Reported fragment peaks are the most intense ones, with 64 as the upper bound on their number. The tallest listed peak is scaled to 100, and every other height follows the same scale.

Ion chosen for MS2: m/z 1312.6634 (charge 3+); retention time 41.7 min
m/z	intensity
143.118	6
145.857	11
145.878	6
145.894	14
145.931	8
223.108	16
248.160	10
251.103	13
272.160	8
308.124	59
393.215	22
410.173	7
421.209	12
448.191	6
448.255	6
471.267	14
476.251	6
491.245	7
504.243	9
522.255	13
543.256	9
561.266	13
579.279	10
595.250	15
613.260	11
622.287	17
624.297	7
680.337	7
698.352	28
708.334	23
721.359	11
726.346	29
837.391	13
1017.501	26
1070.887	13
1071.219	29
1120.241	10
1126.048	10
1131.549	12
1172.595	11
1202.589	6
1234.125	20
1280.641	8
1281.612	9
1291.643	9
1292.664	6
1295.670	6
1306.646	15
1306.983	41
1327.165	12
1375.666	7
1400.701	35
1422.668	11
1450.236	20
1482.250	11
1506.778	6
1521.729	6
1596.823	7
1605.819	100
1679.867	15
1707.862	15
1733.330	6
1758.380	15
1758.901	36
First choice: SYGITGFPTLVFADAQGRPVHTVVGYANPAQVMQDTK
Posterior probability: 99%
PTMs: none; Monoisotopic mass: 3934.9676 Da; Error: +0.2 ppm; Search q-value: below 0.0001; Protein: Thioredoxin domain-containing protein (Amuc_1484, B2UL33); Protein positions: 102-138; Species: Akkermansia muciniphila; Observed mass: 3934.968 Da
Annotation:
223.108	a2+
248.160	y2+
251.103	b2+
272.160	int(GIT)
308.124	b3+
393.215	a4+
421.209	b4+
491.245	y4+
504.243	b5-H2O+
522.255	b5+
561.266	b6-H2O+
579.279	b6+
622.287	y5+
698.352	a7+
708.334	b7-H2O+
721.359	y6+
726.346	b7+
1017.501	y9+
1131.549	y10+
1202.589	y11+
1234.125	y23++
1291.643	y24++
1306.646	p-H2O+++
1306.983	p-NH3+++
1327.165	y25++
1400.701	y26++
1422.668	y13+
1450.236	y27++
1506.778	y28++
1521.729	y14+
1596.823	y30-H2O++
1605.819	y30++
1707.862	y32++
1758.380	y33++

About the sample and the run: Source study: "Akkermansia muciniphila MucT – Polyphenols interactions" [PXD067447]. The sample under study is from Akkermansia muciniphila ATCC BAA-835. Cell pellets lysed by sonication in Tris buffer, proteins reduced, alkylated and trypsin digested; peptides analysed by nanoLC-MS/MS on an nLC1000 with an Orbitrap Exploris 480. Sample details: strain: MucT (ATCC BAA-835); material: cells; medium: basal medium; treatment: vehicle control; time: 12 h. Proteins were cut into peptides with trypsin. Instrument and fragmentation method: Orbitrap Exploris 480, HCD.